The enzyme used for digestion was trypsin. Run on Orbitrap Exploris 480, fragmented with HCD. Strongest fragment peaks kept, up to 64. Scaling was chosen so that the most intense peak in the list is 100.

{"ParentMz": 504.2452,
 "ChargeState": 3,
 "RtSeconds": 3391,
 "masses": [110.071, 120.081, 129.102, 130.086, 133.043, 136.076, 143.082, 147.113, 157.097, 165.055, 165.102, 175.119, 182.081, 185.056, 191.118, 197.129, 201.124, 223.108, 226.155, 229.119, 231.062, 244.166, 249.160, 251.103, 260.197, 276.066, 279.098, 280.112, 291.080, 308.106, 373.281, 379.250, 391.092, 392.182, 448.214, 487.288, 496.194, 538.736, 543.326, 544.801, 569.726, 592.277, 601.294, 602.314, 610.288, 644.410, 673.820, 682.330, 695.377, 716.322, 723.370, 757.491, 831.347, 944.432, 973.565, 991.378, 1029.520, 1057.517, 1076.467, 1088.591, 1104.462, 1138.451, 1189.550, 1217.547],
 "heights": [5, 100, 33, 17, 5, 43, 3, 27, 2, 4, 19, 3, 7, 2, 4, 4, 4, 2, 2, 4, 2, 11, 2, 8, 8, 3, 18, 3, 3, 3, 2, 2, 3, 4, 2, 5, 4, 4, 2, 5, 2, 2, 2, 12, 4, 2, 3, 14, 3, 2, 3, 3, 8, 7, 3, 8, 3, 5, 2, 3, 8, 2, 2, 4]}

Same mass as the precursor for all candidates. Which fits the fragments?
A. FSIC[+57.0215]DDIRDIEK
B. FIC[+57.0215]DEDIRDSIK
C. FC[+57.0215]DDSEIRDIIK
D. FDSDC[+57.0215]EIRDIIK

Candidate C: FC[+57.0215]DDSEIRDIIK.

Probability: 99%
Peaks accounted for: 120.081 Imm-F, 129.102 y1-H2O, 130.086 y1-NH3, 133.043 Imm-C(cam), 147.113 y1, 201.124 DI-CO internal, 229.119 DI internal, 231.062 DD internal, 260.197 y2, 276.066 C[+57.0215]D internal, 280.112 a2, 308.106 b2, 373.281 y3, 379.250 y6++, 391.092 C[+57.0215]DD internal, 487.288 y8++, 544.801 y9++, 569.726 b9++, 602.314 y10++, 644.410 y5, 673.820 y11-NH3++, 682.330 y11++, 757.491 y6, 973.565 y8, 1088.591 y9, 1138.451 b9